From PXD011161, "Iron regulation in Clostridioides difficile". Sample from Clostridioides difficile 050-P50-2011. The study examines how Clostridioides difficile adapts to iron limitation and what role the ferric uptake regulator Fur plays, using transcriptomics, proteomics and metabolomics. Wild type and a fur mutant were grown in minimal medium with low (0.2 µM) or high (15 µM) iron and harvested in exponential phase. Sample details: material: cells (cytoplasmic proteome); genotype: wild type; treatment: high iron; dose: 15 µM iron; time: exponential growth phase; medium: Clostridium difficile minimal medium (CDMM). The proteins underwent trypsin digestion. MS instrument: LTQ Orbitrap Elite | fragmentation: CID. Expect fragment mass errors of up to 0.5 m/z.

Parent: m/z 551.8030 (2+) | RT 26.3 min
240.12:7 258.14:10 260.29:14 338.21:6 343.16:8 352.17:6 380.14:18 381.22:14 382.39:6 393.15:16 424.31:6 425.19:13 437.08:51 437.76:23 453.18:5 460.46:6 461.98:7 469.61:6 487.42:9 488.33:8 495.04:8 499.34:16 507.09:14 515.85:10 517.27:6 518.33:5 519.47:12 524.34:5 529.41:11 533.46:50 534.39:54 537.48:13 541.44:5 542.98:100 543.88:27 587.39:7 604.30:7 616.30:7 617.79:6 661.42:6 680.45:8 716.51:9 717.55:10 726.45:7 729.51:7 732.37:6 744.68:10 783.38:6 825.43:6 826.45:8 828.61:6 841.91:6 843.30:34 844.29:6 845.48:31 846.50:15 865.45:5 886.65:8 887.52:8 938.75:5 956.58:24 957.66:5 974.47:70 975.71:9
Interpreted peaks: 260.29: y2+ +IK, 716.51: y6+, 845.48: y7+ +E, 974.47: y8+ +E, 258.14: b2+ +KE, 843.30: b7+, 956.58: b8+ +I, 240.12: b2-H2O+, 499.34: b4-NH3+, 726.45: b6-H2O+, 825.43: b7-H2O+, 826.45: b7-NH3+, 542.98: precursor-H2O++, 844.29: b7+ isotope, 846.50: y7+ isotope, 957.66: b8+ isotope
Match: KEEEVEVIK - 0.99
PTMs: none | Calculated mass: 1101.5918 Da | Precursor mass error: -0.3 ppm | Backbone bonds with an ion: 5 of 8 | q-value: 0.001 | Species: Clostridioides difficile | Residues whose order the peaks leave open: E4-V7